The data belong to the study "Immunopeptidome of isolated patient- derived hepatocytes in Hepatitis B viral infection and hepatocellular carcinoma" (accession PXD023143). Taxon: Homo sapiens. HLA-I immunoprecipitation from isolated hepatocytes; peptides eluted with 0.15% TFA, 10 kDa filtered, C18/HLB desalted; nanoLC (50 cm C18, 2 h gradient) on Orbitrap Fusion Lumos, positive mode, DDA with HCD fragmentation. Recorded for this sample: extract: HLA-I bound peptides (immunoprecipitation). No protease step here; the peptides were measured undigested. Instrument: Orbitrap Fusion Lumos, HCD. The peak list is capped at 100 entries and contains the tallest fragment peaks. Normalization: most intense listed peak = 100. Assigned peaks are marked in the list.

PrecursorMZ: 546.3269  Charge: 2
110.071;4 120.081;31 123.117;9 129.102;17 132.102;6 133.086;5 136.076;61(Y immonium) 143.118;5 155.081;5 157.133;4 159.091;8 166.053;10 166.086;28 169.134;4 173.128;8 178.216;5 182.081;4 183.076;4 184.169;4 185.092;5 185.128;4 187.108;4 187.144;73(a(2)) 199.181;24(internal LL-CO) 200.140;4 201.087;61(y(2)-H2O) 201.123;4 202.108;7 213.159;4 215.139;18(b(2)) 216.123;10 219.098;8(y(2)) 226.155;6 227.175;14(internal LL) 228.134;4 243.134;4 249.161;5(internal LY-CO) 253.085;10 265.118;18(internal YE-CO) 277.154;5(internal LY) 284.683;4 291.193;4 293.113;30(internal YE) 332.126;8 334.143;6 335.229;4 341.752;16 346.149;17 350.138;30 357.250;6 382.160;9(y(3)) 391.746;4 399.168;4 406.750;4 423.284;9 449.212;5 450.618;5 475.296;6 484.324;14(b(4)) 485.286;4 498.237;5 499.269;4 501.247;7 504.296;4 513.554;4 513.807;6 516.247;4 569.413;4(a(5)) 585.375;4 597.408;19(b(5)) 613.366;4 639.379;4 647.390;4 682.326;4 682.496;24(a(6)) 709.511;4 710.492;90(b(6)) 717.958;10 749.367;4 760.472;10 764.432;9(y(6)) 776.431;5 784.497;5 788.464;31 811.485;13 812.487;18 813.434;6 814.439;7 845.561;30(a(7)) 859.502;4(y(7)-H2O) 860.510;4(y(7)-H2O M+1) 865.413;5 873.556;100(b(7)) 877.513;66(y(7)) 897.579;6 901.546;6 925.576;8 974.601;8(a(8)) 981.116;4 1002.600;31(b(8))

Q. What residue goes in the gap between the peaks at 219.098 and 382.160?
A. The difference is 163.062, which corresponds to tyrosine (Y), residue mass 163.063.

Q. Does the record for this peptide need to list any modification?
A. No modifications to list.

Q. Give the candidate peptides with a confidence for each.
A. TLLRLLYEA - high, 99%